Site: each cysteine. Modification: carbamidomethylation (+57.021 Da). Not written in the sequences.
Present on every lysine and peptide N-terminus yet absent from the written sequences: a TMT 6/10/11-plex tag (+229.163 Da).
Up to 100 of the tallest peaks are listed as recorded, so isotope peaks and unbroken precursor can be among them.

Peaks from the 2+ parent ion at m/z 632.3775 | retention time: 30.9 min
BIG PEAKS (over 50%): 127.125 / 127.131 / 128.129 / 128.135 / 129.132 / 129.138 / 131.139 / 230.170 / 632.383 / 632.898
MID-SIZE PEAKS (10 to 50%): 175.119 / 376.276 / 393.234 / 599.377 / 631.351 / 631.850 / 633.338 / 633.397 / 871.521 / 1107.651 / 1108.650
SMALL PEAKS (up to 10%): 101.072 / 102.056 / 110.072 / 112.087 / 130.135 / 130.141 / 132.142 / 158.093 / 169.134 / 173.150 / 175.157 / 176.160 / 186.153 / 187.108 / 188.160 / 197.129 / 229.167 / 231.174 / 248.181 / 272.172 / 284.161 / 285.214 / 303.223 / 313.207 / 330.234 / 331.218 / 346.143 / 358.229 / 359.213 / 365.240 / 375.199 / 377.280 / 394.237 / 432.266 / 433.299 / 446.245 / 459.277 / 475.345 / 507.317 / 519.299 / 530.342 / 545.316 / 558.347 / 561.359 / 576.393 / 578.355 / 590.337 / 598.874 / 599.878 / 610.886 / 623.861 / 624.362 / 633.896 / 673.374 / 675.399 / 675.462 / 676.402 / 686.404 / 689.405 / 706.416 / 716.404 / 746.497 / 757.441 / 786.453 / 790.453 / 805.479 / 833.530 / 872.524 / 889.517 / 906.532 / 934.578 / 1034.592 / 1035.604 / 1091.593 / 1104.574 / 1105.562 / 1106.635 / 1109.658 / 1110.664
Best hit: QTVQAMK (99%)
Formula: C49[13C]8H100N12[15N]2O15S; Calculated mass: 1262.7422 Da; Backbone bonds with an ion: 6 of 6; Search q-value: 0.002; Protein's organism: Oreochromis niloticus; Measured neutral mass: 1262.740 Da
What each peak is: 101.072 (imm(Q)), 127.125 (reporter), 127.131 (reporter), 128.129 (reporter), 128.135 (reporter), 129.132 (reporter), 129.138 (reporter), 130.135 (reporter), 130.141 (reporter), 131.139 (reporter), 132.142 (reporter 13C), 230.170 (cleaved tag), 231.174 (cleaved tag 13C), 330.234 (a1), 358.229 (b1), 376.276 (y1), 377.280 (y1 13C), 459.277 (b2), 507.317 (y2), 558.347 (b3), 578.355 (y3), 623.861 (p-NH3^2), 624.362 (p-NH3^2 13C), 632.383 (p^2), 686.404 (b4), 706.416 (y4), 757.441 (b5), 805.479 (y5), 906.532 (y6)

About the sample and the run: The sample is from Oreochromis niloticus niloticus. Conditions of this sample: fraction: 5. Proteolysis: trypsin. Precursors were fragmented using HCD; instrument: Q Exactive.